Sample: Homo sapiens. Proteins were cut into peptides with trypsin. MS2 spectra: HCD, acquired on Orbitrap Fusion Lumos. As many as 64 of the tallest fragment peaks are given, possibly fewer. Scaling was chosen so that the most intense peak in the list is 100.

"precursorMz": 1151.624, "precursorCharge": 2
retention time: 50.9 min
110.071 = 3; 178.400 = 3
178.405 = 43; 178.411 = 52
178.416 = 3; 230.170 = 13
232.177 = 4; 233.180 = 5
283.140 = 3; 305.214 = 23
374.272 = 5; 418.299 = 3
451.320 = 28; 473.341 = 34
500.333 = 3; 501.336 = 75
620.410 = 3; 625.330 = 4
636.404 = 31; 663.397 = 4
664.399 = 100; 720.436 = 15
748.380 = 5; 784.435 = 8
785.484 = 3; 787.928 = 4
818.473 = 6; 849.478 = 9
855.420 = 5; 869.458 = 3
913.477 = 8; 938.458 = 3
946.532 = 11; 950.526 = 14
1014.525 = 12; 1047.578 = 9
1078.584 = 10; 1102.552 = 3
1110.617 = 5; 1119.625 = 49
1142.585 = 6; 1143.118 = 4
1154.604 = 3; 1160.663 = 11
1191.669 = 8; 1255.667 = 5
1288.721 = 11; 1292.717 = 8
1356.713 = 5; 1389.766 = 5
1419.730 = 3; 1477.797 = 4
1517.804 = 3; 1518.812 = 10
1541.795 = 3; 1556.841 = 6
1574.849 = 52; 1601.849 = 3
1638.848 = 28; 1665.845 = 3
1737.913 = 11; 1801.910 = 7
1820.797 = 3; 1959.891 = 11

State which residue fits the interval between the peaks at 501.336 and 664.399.
Gap: 163.063 | Match: tyrosine (Y) | Residue mass: 163.063

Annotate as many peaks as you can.
451.320 = y1 +K[TMTpro] | 784.435 = y3 +M[Oxidation]W | 913.477 = y4 +E | 1014.525 = y5 +T | 1142.585 = y6 +Q | 1255.667 = y7 +L | 1356.713 = y8 +T | 1541.795 = y10 +GQ | 1638.848 = y11 +P | 1801.910 = y12 +Y | 501.336 = b2 +[TMTpro]-PV | 664.399 = b3 +Y | 818.473 = b5 +PG | 946.532 = b6 +Q | 1047.578 = b7 +T | 1160.663 = b8 +L | 1288.721 = b9 +Q | 1389.766 = b10 +T | 1518.812 = b11 +E | 1665.845 = b12 +M[Oxidation] | 720.436 = y3-CH4SO | 849.478 = y4-CH4SO | 950.526 = y5-CH4SO | 1078.584 = y6-CH4SO | 1191.669 = y7-CH4SO | 1292.717 = y8-CH4SO | 1477.797 = y10-CH4SO | 1574.849 = y11-CH4SO | 1737.913 = y12-CH4SO | 1601.849 = b12-CH4SO | 374.272 = a1 | 473.341 = a2 | 636.404 = a3 | 1119.625 = parent-CH4SO++ | 1143.118 = parent-NH3++ | 283.140 = internal PGQ | 625.330 = internal PGQTLQ | 305.214 = intact tag

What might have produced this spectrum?
[TMTpro]-PVYPGQTLQTEM[Oxidation]WK[TMTpro]
Certainty: almost certain, 99%